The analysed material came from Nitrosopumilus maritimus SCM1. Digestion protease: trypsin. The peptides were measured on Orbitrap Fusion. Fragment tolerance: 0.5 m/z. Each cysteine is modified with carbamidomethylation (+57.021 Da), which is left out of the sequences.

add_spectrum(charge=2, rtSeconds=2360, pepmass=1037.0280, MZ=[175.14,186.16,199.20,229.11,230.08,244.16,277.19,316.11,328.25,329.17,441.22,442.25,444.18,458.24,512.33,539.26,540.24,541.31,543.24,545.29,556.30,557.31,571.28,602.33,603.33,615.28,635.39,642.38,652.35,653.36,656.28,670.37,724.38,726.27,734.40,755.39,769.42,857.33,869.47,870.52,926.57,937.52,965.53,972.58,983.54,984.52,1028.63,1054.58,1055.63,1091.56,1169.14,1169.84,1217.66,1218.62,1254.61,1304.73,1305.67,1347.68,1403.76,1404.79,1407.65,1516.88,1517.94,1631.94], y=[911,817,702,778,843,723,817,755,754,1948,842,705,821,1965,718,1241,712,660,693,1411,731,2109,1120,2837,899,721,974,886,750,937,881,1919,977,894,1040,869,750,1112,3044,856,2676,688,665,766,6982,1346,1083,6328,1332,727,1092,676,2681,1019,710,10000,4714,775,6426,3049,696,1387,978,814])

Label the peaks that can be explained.
- 175.14: y1
- 186.16: a2
- 329.17: b3
- 442.25: b4
- 539.26: b5-H2O
- 545.29: y4
- 557.31: b5
- 602.33: y5
- 603.33: y5 isotope
- 642.38: a6
- 652.35: b6-H2O
- 653.36: b6-NH3
- 670.37: b6
- 755.39: y7-NH3
- 769.42: b7
- 869.47: y8
- 870.52: y8 isotope
- 926.57: y9
- 965.53: y10-H2O
- 983.54: y10
- 984.52: y10 isotope
- 1054.58: y11
- 1055.63: y11 isotope
- 1217.66: y12
- 1218.62: y12 isotope
- 1304.73: y13
- 1305.67: y13 isotope
- 1403.76: y14
- 1404.79: y14 isotope
- 1516.88: y15
- 1517.94: y15 isotope
- 1631.94: y16

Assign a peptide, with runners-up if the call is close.
VNDLDIVSYAGGPGLGPCLR
Confidence in the match: high, 99%

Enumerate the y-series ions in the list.
y1, y4, y5, y8, y9, y10, y11, y12, y13, y14, y15 and y16.

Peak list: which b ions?
b3, b4, b5, b6 and b7.